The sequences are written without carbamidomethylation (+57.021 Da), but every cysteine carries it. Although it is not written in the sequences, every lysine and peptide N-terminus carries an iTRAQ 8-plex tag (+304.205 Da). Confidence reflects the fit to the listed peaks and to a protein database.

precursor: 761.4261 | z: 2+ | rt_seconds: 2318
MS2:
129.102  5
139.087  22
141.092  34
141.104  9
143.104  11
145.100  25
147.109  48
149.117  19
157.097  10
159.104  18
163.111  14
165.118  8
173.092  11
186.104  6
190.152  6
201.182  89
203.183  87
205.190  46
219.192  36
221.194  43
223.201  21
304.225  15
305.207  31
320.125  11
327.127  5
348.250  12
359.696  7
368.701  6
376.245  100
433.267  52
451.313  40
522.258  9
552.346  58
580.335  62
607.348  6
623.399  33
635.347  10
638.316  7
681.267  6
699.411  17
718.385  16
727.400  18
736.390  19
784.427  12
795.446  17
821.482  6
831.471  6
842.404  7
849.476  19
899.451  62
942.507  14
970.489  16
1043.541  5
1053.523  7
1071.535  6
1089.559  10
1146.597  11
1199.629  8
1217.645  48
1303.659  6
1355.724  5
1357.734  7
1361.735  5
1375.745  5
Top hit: AGFFGDATK
Certainty: high
Calculated monoisotopic mass: 1520.8449 Da
Mass error: -4.7 ppm
Explained intensity: 39%
Bond coverage: 8 of 8
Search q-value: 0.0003
Assignments: b1 376.245; b6 899.451; b3 580.335; a3 552.346; b2 433.267; y1 451.313; y3 623.399; b4 727.400; a4 699.411; y5 795.446; b7 970.489; y6 942.507; a1 348.250; b5 784.427; y8 1146.597; b8-H2O 1053.523; b8 1071.535; a8 1043.541

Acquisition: Sample from Capra hircus. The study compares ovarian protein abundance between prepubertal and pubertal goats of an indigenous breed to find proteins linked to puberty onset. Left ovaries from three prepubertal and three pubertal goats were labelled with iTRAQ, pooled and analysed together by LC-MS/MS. The peptides result from digestion with trypsin. Acquisition was done on Q Exactive HF.